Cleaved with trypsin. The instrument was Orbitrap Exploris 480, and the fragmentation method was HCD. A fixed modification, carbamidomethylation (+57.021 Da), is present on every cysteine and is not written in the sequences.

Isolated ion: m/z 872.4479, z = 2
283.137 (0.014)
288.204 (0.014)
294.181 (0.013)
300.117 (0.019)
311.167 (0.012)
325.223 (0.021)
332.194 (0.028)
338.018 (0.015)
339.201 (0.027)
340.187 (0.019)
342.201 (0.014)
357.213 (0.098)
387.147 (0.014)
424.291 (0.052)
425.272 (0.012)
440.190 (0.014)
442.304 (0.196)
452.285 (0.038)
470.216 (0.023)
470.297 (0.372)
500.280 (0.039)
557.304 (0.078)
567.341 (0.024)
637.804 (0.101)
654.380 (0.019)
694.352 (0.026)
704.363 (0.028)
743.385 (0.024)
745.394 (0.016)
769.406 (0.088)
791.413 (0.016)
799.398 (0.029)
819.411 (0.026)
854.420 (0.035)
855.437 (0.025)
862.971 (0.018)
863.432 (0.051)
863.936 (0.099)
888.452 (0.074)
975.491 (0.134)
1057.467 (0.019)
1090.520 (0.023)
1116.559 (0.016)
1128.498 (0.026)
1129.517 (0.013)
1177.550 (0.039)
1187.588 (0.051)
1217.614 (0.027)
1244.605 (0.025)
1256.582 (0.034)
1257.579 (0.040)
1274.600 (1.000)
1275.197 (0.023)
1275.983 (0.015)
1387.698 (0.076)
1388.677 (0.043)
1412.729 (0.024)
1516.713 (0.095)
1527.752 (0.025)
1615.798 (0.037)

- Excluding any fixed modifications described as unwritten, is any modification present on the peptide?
  None to report.

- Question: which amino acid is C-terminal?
  Lysine, symbol K.

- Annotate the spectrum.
  332.194 → y3 +NAK
500.280 → y5 +PA
557.304 → y6 +G
704.363 → y7 +F
791.413 → y8 +S
888.452 → y9 +P
975.491 → y10 +S
1090.520 → y11 +D
1177.550 → y12 +S
1274.600 → y13 +P
637.804 → y13^2
1387.698 → y14 +I
694.352 → y14^2
1516.713 → y15 +E
1615.798 → y16 +V
357.213 → b3 +KVE
470.297 → b4 +I
567.341 → b5 +P
654.380 → b6 +S
769.406 → b7 +D
1187.588 → b11
1244.605 → b12 +G
1412.729 → b14 +PA
799.398 → b16^2 +NA
1256.582 → y13-18
1257.579 → y13-17
339.201 → b3-18
340.187 → b3-17
452.285 → b4-18
442.304 → a4
863.432 → p-18^2
863.936 → p-17^2
300.117 → internal PSD
342.201 → internal VEI

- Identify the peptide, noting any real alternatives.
  KVEIPSDSPSFGPANAK
Match confidence: confident
Could also be: none close

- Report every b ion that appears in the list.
  b3, b4, b5, b6, b7, b11, b12, b14 and b16.

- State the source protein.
  Thioredoxin domain-containing protein (HNV28_28560, A0A7Y4IMZ1), residues 266 to 282.